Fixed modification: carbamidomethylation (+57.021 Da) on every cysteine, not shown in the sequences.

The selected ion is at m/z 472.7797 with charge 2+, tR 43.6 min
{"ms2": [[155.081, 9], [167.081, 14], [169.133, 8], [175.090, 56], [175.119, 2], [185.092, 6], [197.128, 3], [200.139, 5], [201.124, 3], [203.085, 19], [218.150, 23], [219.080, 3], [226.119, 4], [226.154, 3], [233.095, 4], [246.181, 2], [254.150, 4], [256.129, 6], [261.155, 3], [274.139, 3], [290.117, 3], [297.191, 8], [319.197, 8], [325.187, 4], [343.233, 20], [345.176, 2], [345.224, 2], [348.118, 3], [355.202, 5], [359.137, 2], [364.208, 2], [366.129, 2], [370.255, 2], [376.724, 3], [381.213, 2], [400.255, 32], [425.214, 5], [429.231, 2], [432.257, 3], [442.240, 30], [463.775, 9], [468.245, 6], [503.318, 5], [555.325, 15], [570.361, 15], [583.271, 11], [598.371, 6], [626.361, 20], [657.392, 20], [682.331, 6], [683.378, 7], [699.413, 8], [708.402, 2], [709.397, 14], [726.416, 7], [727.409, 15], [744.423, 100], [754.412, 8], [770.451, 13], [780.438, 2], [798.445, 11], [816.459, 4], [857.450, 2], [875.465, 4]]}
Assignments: y2 218.150 | y3 319.197 | y5 503.318 | b4 442.240 | b5 555.325 | b6 626.361 | b7 727.409 | b7^2 364.208 | b8 798.445 | y2-H2O 200.139 | y2-NH3 201.124 | b4-NH3 425.214 | b7-H2O 709.397 | b7-H2O^2 355.202 | b8-H2O 780.438 | a7 699.413 | a8 770.451 | precursor-H2O^2 463.775
Possible sequences:
* RGIDLATAK [near certain]
Modifications: none
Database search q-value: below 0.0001
Source protein: Chaperonin GroEL (groEL, Q5LV15)
Position in protein: 118-126
Organism: Ruegeria pomeroyi
Precursor neutral mass: 943.545 Da
Stretches of unproven order: R1-D4
Probable second peptide in the scan: AMSSVAGPVK (2+), giving b2 203.085 | y2 246.181 | b3 290.117 | y3 343.233 | y4 400.255 | y6 570.361 | y7 657.392 | y8 744.423 | y9 875.465

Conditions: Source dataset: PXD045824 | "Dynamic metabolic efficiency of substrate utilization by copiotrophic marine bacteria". Organisms in this study: Alteromonas macleodii and Ruegeria pomeroyi DSS-3. Sample conditions: strain: DSS-3; material: cells; medium: acetate. Cleavage enzyme: trypsin. Measurements were performed with Orbitrap Fusion as the instrument.